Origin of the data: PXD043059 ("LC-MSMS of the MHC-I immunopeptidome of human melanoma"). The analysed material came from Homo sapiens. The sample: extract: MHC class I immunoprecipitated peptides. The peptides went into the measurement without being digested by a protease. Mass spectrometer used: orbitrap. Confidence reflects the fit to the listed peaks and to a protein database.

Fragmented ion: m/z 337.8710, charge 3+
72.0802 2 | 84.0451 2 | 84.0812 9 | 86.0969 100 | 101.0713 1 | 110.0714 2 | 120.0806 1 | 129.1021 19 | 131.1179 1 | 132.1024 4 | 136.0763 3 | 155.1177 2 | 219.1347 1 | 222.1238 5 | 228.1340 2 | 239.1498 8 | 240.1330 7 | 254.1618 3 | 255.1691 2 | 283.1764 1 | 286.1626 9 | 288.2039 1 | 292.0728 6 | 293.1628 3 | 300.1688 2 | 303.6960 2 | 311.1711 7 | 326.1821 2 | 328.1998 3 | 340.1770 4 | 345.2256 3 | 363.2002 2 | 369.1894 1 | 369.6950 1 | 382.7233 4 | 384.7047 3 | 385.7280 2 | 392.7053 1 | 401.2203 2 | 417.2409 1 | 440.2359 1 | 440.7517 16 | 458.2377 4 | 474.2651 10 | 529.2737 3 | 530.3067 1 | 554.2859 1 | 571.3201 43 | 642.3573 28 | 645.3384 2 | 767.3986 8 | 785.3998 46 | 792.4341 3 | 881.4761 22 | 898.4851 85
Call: IQKAPGERL (confidence 99%)
Mass error: +3.8 ppm
Backbone bonds with an ion: 7 of 8
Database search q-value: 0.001
From protein: Protein scribble homolog (SCRIB, Q14160)
Position in protein: 1103-1111
Taxon: Homo sapiens
Observed mass: 1010.591 Da
Order not shown by the fragments: I1-Q2
Fragment matches: 84.0451: imm(E-H2O), 84.0812: imm(K-NH3), 86.0969: imm(L/I), 101.0713: imm(Q), 132.1024: y1, 286.1626: y5++, 288.2039: y2, 328.1998: internal QKA, 385.7280: y7++, 417.2409: y3, 440.7517: b8++, 474.2651: y4, 554.2859: y5-NH3, 571.3201: y5, 642.3573: y6, 881.4761: y8-NH3